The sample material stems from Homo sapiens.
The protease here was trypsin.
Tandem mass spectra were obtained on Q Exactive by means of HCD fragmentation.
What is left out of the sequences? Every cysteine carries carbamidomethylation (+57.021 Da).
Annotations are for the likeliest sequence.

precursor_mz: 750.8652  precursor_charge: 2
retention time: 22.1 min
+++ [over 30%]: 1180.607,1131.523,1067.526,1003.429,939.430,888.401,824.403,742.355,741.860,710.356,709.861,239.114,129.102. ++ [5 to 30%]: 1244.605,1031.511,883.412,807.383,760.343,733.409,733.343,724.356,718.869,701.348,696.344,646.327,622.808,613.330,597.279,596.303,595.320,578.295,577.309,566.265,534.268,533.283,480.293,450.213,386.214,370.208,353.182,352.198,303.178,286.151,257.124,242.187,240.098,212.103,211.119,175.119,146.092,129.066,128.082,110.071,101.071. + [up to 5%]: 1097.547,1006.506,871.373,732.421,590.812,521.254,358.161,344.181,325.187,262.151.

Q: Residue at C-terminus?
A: Arginine (R).

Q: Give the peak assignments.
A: 742.355 is parent-NH3²⁺ | 741.860 is parent-H2O²⁺ | 939.430 is y7-CH4SO | 1003.429 is y7 | 1180.607 is y9-CH4SO | 824.403 is y6-CH4SO | 1067.526 is y8-CH4SO | 1131.523 is y8 | 239.114 is b2-H2O | 888.401 is y6 | 1244.605 is y9 | 240.098 is b2-NH3 | 257.124 is b2 | 175.119 is y1 | 760.343 is y5 | 696.344 is y5-CH4SO | 596.303 is b5-NH3 | 566.265 is y8²⁺ | 352.198 is b3-H2O | 597.279 is y4 | 242.187 is int. LK | 533.283 is y4-CH4SO | 450.213 is y3 | 595.320 is b5-H2O | 370.208 is b3 | 303.178 is y2 | 534.268 is y8-CH4SO²⁺ | 622.808 is y9²⁺ | 101.071 is a1 | 386.214 is y3-CH4SO | 718.869 is parent-CH4SO²⁺ | 480.293 is b4-H2O | 353.182 is b3-NH3 | 724.356 is b6-NH3 | 286.151 is y2-NH3 | 613.330 is b5 | 590.812 is y9-CH4SO²⁺ | 871.373 is y6-NH3

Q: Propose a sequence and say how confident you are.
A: QQLKDQYFM(ox)QR
ID confidence: almost certain, 99%

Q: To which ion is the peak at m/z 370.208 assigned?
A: m/z 370.208 represents b3, namely the first 3 residues (QQL), charge 1+.